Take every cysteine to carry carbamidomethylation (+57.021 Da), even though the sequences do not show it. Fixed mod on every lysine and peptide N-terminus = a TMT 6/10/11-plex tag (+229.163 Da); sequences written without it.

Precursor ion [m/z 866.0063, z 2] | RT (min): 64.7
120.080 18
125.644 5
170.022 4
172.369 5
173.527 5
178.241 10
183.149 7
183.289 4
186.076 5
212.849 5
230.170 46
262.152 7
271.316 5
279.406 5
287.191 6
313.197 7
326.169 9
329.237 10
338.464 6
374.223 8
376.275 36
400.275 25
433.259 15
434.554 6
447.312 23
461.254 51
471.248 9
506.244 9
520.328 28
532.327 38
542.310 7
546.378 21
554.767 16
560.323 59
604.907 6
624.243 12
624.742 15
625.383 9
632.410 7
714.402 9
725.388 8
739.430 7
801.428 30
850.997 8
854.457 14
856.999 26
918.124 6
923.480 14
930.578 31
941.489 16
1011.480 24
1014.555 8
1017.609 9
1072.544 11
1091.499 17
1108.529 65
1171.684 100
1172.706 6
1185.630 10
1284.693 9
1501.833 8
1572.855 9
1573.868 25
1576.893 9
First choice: GSSVPGSPSSIVAK, 0.99
Molecular formula: C70[13C]8H133N17[15N]2O24; Matched intensity: 52%; Backbone bonds with an ion: 10 of 13; Protein match: HP domain-containing protein (DMTN, A0ABI7Z725); Position in protein: 20-33; Organism: Felis catus; Order not fixed by the main ion series: P5-G6, P8-S10
Fragment annotation: y1 +K 376.275, y2 +A 447.312, y3 +V 546.378, y7 930.578, y8 +S 1017.609, y10 +PG 1171.684, b1 +G 287.191, b2 +S 374.223, b3 +S 461.254, b4 +V 560.323, b6 +PG 714.402, b7 +S 801.428, b10 +PSS 1072.544, b11 +I 1185.630, b12 +V 1284.693, b4-H2O 542.310, a3 433.259, a4 532.327, precursor-H2O^2+ 856.999, intact tag 230.170

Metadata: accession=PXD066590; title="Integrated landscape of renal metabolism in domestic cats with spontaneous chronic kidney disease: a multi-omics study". The sample material stems from Felis catus. Experimental condition: material: kidney cortex. Protease used: trypsin. Run on Orbitrap Fusion Lumos.